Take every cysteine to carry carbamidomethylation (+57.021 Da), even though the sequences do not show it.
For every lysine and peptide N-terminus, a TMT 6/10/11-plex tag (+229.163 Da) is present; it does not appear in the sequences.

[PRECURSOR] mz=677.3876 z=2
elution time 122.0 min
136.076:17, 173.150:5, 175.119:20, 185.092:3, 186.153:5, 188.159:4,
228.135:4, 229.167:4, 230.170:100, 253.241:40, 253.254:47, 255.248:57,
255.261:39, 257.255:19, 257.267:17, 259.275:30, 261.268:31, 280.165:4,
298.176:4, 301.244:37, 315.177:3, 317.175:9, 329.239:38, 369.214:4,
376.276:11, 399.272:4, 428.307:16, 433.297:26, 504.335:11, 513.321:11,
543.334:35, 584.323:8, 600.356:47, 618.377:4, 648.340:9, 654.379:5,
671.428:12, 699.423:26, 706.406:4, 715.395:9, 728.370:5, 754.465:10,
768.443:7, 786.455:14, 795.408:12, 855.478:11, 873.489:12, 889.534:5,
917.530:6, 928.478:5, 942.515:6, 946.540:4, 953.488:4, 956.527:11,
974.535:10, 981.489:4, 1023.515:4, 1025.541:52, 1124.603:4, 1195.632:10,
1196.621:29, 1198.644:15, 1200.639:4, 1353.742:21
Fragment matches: y1 at 175.119 | y6 at 728.370 | y9 at 1025.541 | b1 at 329.239 | b3 at 513.321 | b6 at 754.465 | b7 at 917.530 | a1 at 301.244 | a7 at 889.534 | imm Y at 136.076 | tag ion at 230.170
Best hit: VPSLAGYYVR (confidence 99%)
Mods: only the fixed ones
Elemental formula: C61[13C]4H101N14[15N]O16
Explained intensity: 29%
Bonds covered: 6 of 9
Source protein: Uncharacterized protein (MGAL_10B011156, A0A8B6DLB8)
Protein positions: 163-172
Order taken from the database: P2-S3, A5-G6, Y8-V9

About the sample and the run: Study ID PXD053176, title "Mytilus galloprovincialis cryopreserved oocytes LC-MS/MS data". Sample origin: Mytilus galloprovincialis. Sample details: material: oocytes; multiplexed conditions: seawater control, DMSO 1.5 M, ethylene glycol 1.5 M, each cryoprotectant with flash freezing or monitored slow freezing; fraction: 6. The peptides come from proteins digested with trypsin. Mass spectrometer: LTQ Orbitrap Elite.